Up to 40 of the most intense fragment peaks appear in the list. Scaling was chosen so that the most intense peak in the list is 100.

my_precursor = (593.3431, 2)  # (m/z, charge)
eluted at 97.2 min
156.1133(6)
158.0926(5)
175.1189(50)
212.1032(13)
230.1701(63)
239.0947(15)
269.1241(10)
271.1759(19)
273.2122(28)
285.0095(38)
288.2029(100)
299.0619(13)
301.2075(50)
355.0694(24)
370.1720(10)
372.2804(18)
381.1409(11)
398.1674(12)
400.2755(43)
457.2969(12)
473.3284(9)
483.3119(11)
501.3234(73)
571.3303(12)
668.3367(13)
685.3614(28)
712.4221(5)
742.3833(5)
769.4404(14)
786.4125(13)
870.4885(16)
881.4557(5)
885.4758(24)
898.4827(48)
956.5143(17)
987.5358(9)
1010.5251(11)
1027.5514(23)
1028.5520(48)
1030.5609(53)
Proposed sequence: [+229.1629]-AVTPNGEIR [99%]
Mods: a TMT 6/10/11-plex tag on the N-terminus
Chemical formula: C48[13C]4H89N14[15N]O16
Calculated monoisotopic mass: 1184.6716 Da
Intensity explained: 70%
Bond coverage: 7 of 8
Protein's organism: Homo sapiens
Observed mass: 1184.672 Da
Order not fixed by the main ion series: P4-N5
Peak identities:
156.1133(6) ?
158.0926(5) y(1)-17
175.1189(50) y(1)
212.1032(13) internal PN
230.1701(63) tag ion
239.0947(15) ?
269.1241(10) internal PNG
271.1759(19) y(2)-17
273.2122(28) a(1)
285.0095(38) ?
288.2029(100) y(2)
299.0619(13) ?
301.2075(50) b(1)
355.0694(24) ?
370.1720(10) internal TPNG
372.2804(18) a(2)
381.1409(11) ?
398.1674(12) internal PNGE
400.2755(43) b(2)
457.2969(12) ?
473.3284(9) a(3)
483.3119(11) b(3)-18
501.3234(73) b(3)
571.3303(12) ?
668.3367(13) y(6)-17
685.3614(28) y(6)
712.4221(5) b(5)
742.3833(5) ?
769.4404(14) b(6)
786.4125(13) y(7)
870.4885(16) a(7)
881.4557(5) b(7)-17
885.4758(24) y(8)
898.4827(48) b(7)
956.5143(17) ?
987.5358(9) ?
1010.5251(11) ?
1027.5514(23) ?
1028.5520(48) ?
1030.5609(53) ?

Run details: Organism of origin: Homo sapiens. The sample: material: lung tissue; clinical group: never-smoker lung adenocarcinoma without EGFR or ALK alteration; extract: tryptic peptides, high-pH reversed-phase fraction, global proteome; fraction: 7. The digestion used trypsin. Spectra were acquired by HCD fragmentation; the instrument was Q Exactive.